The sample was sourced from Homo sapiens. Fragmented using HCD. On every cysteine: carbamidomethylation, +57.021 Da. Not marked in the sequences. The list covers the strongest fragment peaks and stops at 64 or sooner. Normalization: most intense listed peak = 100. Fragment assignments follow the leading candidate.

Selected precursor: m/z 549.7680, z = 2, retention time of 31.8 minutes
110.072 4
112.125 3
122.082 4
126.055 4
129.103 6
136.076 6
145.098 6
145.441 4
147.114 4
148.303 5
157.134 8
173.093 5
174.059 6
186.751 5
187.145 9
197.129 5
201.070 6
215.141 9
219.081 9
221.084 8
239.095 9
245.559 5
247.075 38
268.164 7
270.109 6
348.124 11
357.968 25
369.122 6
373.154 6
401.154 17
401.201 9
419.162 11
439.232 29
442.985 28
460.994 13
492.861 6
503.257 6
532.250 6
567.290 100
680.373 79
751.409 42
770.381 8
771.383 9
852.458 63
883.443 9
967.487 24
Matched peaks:
567.290 → y4
680.373 → y5
852.458 → y7
751.409 → y6
247.075 → b2
439.232 → y3
967.487 → y8
401.154 → b4-H2O
348.124 → b3
419.162 → b4
219.081 → a2
532.250 → b5
136.076 → immonium Y
145.098 → int(TA-CO)
173.093 → int(TA)
Interpretation: MDTAIQTYR
Match confidence: confident
PTMs: none
Monoisotopic mass: 1097.5175 Da
Explained intensity: 65%
Protein match: Trafficking protein particle complex subunit 8 (TRAPPC8, Q9Y2L5)
Protein positions: 485-493
Species: Homo sapiens
Neutral mass: 1097.521 Da